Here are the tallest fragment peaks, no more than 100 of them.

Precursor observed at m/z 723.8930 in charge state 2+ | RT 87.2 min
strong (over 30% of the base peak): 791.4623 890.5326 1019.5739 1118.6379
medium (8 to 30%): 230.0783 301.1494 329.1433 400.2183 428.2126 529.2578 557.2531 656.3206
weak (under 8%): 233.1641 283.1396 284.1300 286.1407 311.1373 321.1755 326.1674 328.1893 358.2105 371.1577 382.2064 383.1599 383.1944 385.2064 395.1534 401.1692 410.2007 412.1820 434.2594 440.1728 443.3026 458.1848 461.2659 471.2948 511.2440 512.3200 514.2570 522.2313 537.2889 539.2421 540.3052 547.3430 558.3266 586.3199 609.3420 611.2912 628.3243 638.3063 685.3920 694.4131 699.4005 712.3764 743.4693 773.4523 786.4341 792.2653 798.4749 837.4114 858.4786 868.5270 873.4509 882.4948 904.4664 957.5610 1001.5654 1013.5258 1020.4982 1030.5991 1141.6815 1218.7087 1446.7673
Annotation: {"230.0783": "b3", "301.1494": "a4", "311.1373": "b4-H2O", "321.1755": "y3", "326.1674": "internal EVP", "329.1433": "b4", "358.2105": "internal PFL", "385.2064": "internal GVVE", "400.2183": "a5", "410.2007": "b5-H2O", "428.2126": "b5", "434.2594": "y4", "471.2948": "internal PFLL", "529.2578": "a6", "539.2421": "b6-H2O", "547.3430": "y5", "557.2531": "b6", "558.3266": "internal PFLLS", "628.3243": "a7", "638.3063": "b7-H2O", "656.3206": "b7", "694.4131": "y6", "773.4523": "y7-H2O", "791.4623": "y7", "890.5326": "y8", "1001.5654": "y9-H2O", "1013.5258": "b10", "1019.5739": "y9", "1118.6379": "y10"}
Peptide matches:
#1 N(deam)GGVVEVPFLLSSK (confident)
Bond coverage: 9 of 13
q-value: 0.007
Protein match: Metalloendopeptidase (ASTL, A0AAA9SZV8)
Protein positions: 97-110
Species: Bos taurus
Stretches of unproven order: N1-G3, S12-K14

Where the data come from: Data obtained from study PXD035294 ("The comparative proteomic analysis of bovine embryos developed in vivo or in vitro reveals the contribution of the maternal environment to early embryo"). The sample is from Bos taurus. The sample: material: pool of 4 embryos; time: 4-6 cell stage. Protease: trypsin. Instrument | timsTOF.